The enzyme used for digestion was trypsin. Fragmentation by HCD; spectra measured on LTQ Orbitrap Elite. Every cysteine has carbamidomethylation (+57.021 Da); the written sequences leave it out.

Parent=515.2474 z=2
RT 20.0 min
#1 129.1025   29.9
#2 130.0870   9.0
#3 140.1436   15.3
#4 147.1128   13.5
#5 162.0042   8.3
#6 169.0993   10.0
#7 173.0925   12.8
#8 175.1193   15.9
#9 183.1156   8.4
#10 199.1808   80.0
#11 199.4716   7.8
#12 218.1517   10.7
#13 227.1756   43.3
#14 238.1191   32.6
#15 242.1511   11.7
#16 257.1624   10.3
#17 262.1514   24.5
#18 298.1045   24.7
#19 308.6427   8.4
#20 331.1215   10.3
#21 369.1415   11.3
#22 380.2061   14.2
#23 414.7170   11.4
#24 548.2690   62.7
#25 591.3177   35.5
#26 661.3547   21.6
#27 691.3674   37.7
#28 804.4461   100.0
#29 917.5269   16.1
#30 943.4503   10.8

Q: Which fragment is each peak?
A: y1 147.11 | y2 218.15 | y5 548.27 | y6 661.35 | b3 298.10 | b4 369.14 | y1-H2O 129.10 | y1-NH3 130.09

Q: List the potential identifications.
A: [-17.0265]-QADAITNDAK
Estimated probability: 99%

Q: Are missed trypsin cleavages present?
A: No missed cleavages.

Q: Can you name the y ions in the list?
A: y1, y2, y5 and y6.

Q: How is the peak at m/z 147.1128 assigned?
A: Identity of m/z 147.1128: y1 - the last residue (K), charge 1+.